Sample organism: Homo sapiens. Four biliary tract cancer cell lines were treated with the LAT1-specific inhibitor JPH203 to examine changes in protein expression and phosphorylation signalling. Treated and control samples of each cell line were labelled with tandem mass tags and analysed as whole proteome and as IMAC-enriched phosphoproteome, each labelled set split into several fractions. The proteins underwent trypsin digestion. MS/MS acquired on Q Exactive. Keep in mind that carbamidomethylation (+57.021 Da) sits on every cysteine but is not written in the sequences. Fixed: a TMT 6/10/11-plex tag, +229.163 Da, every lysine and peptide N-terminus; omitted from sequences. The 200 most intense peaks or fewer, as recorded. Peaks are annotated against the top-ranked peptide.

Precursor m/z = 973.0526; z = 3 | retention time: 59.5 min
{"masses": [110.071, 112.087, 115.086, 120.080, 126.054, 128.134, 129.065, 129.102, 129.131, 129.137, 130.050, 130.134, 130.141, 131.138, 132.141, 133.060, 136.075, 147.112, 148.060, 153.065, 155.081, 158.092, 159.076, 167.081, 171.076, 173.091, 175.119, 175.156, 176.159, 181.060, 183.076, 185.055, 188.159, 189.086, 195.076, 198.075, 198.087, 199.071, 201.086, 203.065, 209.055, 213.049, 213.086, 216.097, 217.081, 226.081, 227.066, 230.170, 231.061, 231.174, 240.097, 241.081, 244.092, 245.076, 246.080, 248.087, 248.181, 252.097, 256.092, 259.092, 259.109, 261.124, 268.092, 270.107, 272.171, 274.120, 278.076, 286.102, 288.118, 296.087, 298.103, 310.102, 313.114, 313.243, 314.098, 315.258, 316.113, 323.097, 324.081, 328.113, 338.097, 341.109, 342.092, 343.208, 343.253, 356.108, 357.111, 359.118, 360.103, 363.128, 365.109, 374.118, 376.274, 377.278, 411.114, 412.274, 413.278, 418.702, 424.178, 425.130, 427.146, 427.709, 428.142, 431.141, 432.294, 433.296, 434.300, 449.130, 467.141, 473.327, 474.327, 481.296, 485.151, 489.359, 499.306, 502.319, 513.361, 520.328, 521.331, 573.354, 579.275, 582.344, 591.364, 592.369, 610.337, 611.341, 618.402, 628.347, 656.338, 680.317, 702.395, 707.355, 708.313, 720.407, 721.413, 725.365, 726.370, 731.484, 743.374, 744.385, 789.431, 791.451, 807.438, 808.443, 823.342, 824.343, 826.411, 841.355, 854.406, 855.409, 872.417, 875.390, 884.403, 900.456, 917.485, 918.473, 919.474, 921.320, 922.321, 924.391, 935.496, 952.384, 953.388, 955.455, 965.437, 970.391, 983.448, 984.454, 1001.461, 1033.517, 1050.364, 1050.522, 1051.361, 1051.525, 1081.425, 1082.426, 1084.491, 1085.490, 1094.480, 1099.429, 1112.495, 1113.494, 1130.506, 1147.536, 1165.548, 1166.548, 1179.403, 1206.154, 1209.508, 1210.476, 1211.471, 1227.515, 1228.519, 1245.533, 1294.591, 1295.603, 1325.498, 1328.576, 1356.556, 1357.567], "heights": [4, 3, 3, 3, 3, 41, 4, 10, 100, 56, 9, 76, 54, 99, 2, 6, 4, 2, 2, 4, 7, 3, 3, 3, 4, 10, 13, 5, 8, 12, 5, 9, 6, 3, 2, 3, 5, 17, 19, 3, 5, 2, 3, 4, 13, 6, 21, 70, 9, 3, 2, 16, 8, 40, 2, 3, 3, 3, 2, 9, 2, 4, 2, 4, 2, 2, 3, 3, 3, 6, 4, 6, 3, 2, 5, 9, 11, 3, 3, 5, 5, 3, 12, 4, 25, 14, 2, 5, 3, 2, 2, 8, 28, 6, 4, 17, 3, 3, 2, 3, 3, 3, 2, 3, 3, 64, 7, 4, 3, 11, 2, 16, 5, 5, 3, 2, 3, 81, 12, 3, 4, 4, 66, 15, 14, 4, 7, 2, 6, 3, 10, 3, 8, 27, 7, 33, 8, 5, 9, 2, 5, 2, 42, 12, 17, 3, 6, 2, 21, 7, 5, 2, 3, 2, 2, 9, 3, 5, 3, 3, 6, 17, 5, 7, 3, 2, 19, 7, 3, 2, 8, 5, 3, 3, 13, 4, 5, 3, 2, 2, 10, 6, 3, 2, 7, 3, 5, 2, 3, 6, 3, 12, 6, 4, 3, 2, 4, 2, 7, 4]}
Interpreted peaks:
reporter: 128.134
reporter: 129.131
reporter: 129.137
reporter: 130.134
reporter: 130.141
reporter: 131.138
reporter M+1: 132.141
internal-AS: 159.076
internal-EA-CO: 173.091
internal-EA-H2O: 183.076
internal-SE-CO: 189.086
internal-QS-H2O: 198.087
internal-SE-H2O: 199.071
internal-EA: 201.086
internal-DD-CO: 203.065
internal-QS: 216.097
internal-SE: 217.081
internal-ED-H2O: 227.066
whole tag: 230.170
internal-DD: 231.061
whole tag M+1: 231.174
internal-EE-H2O: 241.081
internal-DQ: 244.092
internal-ED: 245.076
internal-ED M+1: 246.080
internal-EE: 259.092
internal-SEA-H2O: 270.107
internal-SEA: 288.118
internal-DEA-H2O: 298.103
a(1): 315.258
internal-DEA: 316.113
internal-EDD-H2O: 342.092
b(1): 343.253
internal-EDE-H2O: 356.108
internal-EDE-H2O M+1: 357.111
internal-DDQ: 359.118
internal-EDD: 360.103
internal-EDE: 374.118
y(1): 376.274
y(1) M+1: 377.278
b(2)-H3PO4: 412.274
b(2)-H3PO4 M+1: 413.278
internal-AEDD: 431.141
y(2): 433.296
y(2) M+1: 434.300
y(3)-H2O: 502.319
y(3): 520.328
y(3) M+1: 521.331
y(4)-H2O: 573.354
b(3)-H3PO4: 579.275
y(4): 591.364
y(4) M+1: 592.369
y(5)-H2O: 702.395
b(4)-H3PO4: 708.313
y(5): 720.407
y(5) M+1: 721.413
y(6)-H2O: 789.431
y(6): 807.438
y(6) M+1: 808.443
b(5)-H3PO4: 823.342
b(5)-H3PO4 M+1: 824.343
y(7)-H2O: 917.485
y(7)-NH3: 918.473
y(7)-NH3 M+1: 919.474
b(5): 921.320
b(5) M+1: 922.321
y(7): 935.496
b(6)-H3PO4: 952.384
b(6)-H3PO4 M+1: 953.388
b(6): 1050.364
y(8): 1050.522
b(6) M+1: 1051.361
y(8) M+1: 1051.525
b(7)-H3PO4: 1081.425
b(7)-H3PO4 M+1: 1082.426
y(9)-H2O: 1147.536
y(9): 1165.548
y(9) M+1: 1166.548
b(7): 1179.403
b(8)-H3PO4: 1210.476
b(8)-H3PO4 M+1: 1211.471
y(10): 1294.591
y(10) M+1: 1295.603
b(9)-H3PO4: 1325.498
Candidate peptides:
* LS[Phospho]S[Phospho]EDEEEDEAEDDQSEASGK: 99%
Monoisotopic mass: 2916.1364 Da; Mass error: -0.2 ppm; Backbone bonds with an ion: 14 of 20; Taxon: Homo sapiens